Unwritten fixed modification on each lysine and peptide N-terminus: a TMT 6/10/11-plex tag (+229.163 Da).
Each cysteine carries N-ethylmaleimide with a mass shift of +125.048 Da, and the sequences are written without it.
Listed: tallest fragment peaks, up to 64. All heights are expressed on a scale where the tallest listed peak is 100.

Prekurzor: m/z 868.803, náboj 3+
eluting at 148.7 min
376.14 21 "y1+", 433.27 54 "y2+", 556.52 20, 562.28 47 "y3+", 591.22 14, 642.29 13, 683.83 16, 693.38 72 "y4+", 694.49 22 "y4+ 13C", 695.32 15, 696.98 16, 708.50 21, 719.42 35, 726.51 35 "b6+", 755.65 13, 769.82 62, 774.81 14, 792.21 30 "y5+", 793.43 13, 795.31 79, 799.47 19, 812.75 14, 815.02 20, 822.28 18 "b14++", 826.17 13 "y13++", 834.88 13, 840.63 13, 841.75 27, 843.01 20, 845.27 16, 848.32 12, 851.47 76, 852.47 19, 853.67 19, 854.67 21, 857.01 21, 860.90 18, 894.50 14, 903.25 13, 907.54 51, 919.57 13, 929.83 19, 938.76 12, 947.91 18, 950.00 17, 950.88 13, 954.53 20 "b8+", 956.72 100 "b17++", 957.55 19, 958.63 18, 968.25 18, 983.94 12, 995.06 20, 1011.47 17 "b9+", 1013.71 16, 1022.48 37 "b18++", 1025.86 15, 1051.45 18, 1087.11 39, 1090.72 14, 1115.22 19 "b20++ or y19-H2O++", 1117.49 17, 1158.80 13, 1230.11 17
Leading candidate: GAVVGIDLGTTNSCVAVMEGK (prob. 0.99)
PTMs: only the fixed ones
Monoisotopic mass: 2603.3705 Da
Share of listed intensity explained: 32%
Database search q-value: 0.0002
Taxon: Mus musculus

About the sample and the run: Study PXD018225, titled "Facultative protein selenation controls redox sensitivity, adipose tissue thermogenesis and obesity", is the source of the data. The sample comes from Mus musculus. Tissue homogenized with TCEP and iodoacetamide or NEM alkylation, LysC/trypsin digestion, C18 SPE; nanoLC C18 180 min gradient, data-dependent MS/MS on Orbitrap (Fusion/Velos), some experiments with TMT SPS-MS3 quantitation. Digestion was done with trypsin. Measured on LTQ Orbitrap Velos (CID). Fragments were measured at unit resolution, so match them within 0.5 m/z.